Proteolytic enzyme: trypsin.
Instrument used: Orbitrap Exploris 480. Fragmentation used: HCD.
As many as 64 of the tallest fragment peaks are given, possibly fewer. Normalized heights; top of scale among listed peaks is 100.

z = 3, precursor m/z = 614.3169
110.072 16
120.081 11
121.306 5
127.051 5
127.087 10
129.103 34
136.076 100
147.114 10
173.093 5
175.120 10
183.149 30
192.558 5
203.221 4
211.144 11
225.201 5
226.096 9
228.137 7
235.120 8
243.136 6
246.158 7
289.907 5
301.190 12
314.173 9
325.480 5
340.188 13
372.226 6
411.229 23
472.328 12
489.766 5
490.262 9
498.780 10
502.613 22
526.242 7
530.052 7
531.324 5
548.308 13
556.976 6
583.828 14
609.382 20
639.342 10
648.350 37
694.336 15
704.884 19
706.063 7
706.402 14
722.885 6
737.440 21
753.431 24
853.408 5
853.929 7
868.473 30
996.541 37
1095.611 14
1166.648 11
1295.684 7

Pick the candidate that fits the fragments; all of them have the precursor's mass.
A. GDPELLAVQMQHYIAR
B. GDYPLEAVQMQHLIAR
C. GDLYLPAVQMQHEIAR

GDYPLEAVQMQHLIAR, candidate B. In terms of matched b and y ions, the counts are 2 for A, 16 for B and 2 for C.

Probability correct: 0.99
Fragment matches: immonium H (110.072), immonium Y (136.076), y1 (175.120), internal PL-CO (183.149), internal PL (211.144), internal VQ (228.137), internal LE (243.136), y2 (246.158), internal LEA (314.173), internal PLE (340.188), y4 (472.328), y8-NH3²⁺ (490.262), y8²⁺ (498.780), y13³⁺ (502.613), y9²⁺ (548.308), y10²⁺ (583.828), y5 (609.382), y11-H2O²⁺ (639.342), y11²⁺ (648.350), y12²⁺ (704.884), y6 (737.440), y13²⁺ (753.431), y7 (868.473), y8 (996.541), y9 (1095.611), y10 (1166.648), y11 (1295.684)